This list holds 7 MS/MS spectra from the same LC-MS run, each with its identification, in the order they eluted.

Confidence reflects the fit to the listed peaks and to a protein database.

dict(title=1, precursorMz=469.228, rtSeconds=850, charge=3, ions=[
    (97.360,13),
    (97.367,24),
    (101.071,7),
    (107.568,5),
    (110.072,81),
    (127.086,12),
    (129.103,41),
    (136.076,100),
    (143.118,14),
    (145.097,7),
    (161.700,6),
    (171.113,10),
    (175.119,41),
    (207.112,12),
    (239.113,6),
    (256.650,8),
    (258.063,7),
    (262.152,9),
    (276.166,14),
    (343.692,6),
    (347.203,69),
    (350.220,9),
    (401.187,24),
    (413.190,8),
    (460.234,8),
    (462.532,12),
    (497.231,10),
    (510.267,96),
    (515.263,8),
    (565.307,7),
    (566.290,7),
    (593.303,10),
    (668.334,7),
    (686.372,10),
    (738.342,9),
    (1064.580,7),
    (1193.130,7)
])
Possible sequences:
- IVHTN(+0.98)GDSAYATR 0.95
Bond coverage: 8 of 12
Assignments: immonium Y (136.076); y4 (510.267); immonium H (110.072); y3 (347.203); y1 (175.119); y2 (276.166); b7 (738.342); b3 (350.220); b8 2+ (413.190); b5 (566.290); y6 (668.334); internal HT (239.113)

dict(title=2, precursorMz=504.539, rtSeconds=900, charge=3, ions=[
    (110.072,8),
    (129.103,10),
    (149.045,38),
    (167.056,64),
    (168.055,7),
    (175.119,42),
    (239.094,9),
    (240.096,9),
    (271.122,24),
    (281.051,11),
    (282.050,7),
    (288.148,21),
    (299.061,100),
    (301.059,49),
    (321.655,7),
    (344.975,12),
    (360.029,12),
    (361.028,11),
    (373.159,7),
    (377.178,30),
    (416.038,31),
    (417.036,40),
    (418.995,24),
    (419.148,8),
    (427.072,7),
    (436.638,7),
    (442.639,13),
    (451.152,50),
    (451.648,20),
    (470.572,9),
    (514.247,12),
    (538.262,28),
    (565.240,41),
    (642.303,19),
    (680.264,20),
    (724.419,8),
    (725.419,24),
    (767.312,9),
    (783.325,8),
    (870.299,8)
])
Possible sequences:
- MRPEQCSDGMSDR 0.90
Assignments: y1 (175.119); y5 (565.240); y3 (377.178); b2-NH3 (271.122); b2 (288.148); y6 (680.264); b5 (642.303); b4 (514.247); y8 (870.299); b6 2+ (373.159); b5 2+ (321.655)

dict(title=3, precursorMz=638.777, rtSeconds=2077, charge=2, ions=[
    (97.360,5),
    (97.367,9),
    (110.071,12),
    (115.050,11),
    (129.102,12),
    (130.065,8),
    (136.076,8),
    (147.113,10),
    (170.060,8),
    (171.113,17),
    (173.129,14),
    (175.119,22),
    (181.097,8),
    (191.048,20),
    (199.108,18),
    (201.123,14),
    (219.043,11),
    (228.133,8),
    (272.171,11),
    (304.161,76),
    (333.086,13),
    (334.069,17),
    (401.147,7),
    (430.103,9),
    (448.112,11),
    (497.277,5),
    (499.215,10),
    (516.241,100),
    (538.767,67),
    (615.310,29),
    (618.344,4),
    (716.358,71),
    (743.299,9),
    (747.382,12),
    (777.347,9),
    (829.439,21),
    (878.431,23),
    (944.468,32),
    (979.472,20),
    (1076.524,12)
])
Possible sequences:
- GGN[+0.9840]CDLTVPDER 0.90
Assignments: y4 (516.241); y2 (304.161); y6 (716.358); y8 (944.468); y5 (615.310); y1 (175.119); y7 (829.439); internal N[+0.9840]C-CO (191.048); internal N[+0.9840]CD (334.069); internal TV-CO (173.129); internal TV (201.123); b4 (333.086); b2 (115.050); internal N[+0.9840]C (219.043); b5 (448.112); y4-NH3 (499.215); b8-H2O (743.299); b5-H2O (430.103)

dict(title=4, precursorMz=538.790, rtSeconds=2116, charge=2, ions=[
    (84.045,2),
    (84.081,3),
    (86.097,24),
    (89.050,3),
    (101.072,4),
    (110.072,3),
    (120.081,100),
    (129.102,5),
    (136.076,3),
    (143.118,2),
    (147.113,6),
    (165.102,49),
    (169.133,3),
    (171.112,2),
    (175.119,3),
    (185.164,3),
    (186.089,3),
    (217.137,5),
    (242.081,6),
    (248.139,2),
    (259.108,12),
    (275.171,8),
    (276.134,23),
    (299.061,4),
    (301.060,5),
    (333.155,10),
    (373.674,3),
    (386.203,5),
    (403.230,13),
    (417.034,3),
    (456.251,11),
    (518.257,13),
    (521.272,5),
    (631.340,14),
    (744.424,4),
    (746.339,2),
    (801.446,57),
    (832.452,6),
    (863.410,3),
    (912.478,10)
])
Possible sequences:
- FQGLIDQGAK 0.99
Bond coverage: 7 of 9
Termini: one end was not made by the enzyme
Assignments: immonium F (120.081); y8 (801.446); immonium L/I (86.097); b2 (276.134); y6 (631.340); y5 (518.257); y4 (403.230); b2-NH3 (259.108); y9-H2O 2+ (456.251); b3 (333.155); y9-NH3 (912.478); y3 (275.171); y1 (147.113); y4-NH3 (386.203); y1-H2O (129.102); y7 (744.424); immonium Q (101.072); internal QG (186.089); immonium K-NH3 (84.081); a2 (248.139); internal GL (171.112); internal GL-CO (143.118); immonium Q-NH3 (84.045)

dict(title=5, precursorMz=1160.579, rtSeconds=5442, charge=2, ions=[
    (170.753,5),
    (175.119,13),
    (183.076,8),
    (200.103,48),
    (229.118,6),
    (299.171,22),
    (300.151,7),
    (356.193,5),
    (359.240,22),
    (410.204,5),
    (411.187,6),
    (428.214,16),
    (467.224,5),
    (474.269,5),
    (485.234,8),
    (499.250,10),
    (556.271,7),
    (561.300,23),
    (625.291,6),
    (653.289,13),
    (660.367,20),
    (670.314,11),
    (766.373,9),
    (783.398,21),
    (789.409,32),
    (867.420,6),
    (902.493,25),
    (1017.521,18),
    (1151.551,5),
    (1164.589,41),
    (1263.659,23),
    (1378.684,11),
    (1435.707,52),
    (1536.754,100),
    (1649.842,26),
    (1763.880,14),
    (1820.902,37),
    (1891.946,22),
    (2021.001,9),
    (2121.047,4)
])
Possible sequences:
- AQVEAGNITGDVFDIEVSDAIR isolated at M+1 0.99
Bond coverage: 19 of 21
Assignments: y14 (1536.754); y13 (1435.707); b2 (200.103); y10 (1164.589); y17 (1820.902); y7 (789.409); y15 (1649.842); y8 (902.493); y11 (1263.659); y5 (561.300); b3 (299.171); y18 (1891.946); y3 (359.240); b8 (783.398); y6 (660.367); y9 (1017.521); b4 (428.214); y16 (1763.880); y1 (175.119); b7-NH3 (653.289); y12 (1378.684); b7 (670.314); b5 (499.250); b8-NH3 (766.373); b2-NH3 (183.076); b6 (556.271); b9-NH3 (867.420); b4-NH3 (411.187); internal VE (229.118); y4 (474.269); internal AGNI (356.193); b4-H2O (410.204)

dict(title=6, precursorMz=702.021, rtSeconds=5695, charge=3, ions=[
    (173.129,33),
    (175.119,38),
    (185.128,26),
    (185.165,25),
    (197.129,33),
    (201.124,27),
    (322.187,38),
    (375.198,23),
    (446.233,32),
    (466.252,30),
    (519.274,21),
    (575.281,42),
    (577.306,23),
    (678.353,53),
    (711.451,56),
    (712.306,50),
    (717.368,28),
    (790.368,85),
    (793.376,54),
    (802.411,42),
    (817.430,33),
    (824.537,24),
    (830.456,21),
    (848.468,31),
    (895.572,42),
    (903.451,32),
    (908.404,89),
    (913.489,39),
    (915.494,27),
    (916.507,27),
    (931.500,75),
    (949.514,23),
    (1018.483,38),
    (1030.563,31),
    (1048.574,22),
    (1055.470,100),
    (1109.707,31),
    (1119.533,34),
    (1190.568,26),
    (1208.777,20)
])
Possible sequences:
- EGLLGHAGITVFDDTADMLK isolated at M+1 0.90
Bond coverage: 7 of 19
Assignments: y9 (1055.470); y8 (908.404); b10-H2O (931.500); y7 (793.376); b7 (678.353); b9 (848.468); b11-H2O (1030.563); b10-H2O 2+ (466.252); b8-H2O (717.368); b10 (949.514); y5 (577.306); b11 (1048.574); b9-H2O (830.456)

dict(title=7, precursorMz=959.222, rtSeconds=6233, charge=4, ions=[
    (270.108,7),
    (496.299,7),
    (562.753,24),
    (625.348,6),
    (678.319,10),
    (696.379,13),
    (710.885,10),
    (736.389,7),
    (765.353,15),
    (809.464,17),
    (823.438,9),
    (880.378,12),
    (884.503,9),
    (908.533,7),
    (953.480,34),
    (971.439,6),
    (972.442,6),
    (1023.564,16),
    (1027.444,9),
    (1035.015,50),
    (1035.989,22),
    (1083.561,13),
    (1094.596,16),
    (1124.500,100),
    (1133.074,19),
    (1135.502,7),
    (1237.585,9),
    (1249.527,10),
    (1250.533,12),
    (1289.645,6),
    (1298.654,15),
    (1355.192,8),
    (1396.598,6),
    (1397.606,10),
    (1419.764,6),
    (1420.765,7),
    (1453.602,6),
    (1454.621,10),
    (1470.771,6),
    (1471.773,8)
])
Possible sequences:
- RIVAEMLAPDVIEHAMEYPVTTEIPFDSPEYNR isolated at M+1 0.90
Bond coverage: 11 of 32
Assignments: y9 (1124.500); b18 2+ (1035.015); b17 2+ (953.480); y9 2+ (562.753); b20 2+ (1133.074); b23 2+ (1298.654); y6 (765.353); y7 (880.378); b13-NH3 2+ (710.885); y5 (678.319); b8 (884.503); y8 (1027.444); y10 (1237.585); b15 2+ (823.438); b24 2+ (1355.192); b13-NH3 (1420.765); b23-H2O 2+ (1289.645); b13-H2O (1419.764)

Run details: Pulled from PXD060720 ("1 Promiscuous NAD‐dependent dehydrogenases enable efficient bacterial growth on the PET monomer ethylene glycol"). Source species: Paracoccus denitrificans SD1. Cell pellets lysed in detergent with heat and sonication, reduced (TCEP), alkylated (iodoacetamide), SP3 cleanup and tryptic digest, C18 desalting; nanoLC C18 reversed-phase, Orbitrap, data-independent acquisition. Sample details: material: cells. Digest: trypsin. The instrument was Orbitrap Exploris 480, and the fragmentation method was HCD.